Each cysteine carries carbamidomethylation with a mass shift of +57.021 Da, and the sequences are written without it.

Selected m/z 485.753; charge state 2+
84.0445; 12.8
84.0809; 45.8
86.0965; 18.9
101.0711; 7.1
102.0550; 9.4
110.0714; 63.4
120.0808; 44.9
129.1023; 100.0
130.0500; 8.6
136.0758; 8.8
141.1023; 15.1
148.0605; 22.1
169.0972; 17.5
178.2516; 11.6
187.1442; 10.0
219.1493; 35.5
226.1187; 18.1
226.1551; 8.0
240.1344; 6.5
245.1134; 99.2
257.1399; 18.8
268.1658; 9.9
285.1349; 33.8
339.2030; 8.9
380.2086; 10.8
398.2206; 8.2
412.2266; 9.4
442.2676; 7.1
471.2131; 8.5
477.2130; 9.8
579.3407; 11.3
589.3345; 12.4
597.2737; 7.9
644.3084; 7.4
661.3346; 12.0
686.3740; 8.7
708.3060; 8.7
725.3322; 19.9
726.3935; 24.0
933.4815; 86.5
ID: HFLKAEPE [98%]
Modifications: none | Formula: C45H67N11O13 | Monoisotopic mass: 969.4920 Da | Explained intensity: 52% | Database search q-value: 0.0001 | Stretches of unproven order: H1-F2, K4-E6
Labelled peaks: 84.0445 is immonium E-H2O, 84.0809 is immonium K-NH3, 86.0965 is immonium L/I, 102.0550 is immonium E, 110.0714 is immonium H, 120.0808 is immonium F, 130.0500 is y1-H2O+, 148.0605 is y1+, 245.1134 is y2+, 257.1399 is a2+, 285.1349 is b2+, 380.2086 is b3-H2O+, 398.2206 is b3+, 412.2266 is b7++, 442.2676 is int(LKAE), 579.3407 is b5-H2O+, 686.3740 is y6+, 726.3935 is b6+

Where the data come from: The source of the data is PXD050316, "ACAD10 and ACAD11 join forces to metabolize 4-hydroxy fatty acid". Sample: Homo sapiens. Sample details: material: cell lysate affinity pull-down; extract: anti-HA pull-down. Proteins were cut into peptides with Glu-C. Measured on Orbitrap Fusion Lumos (HCD).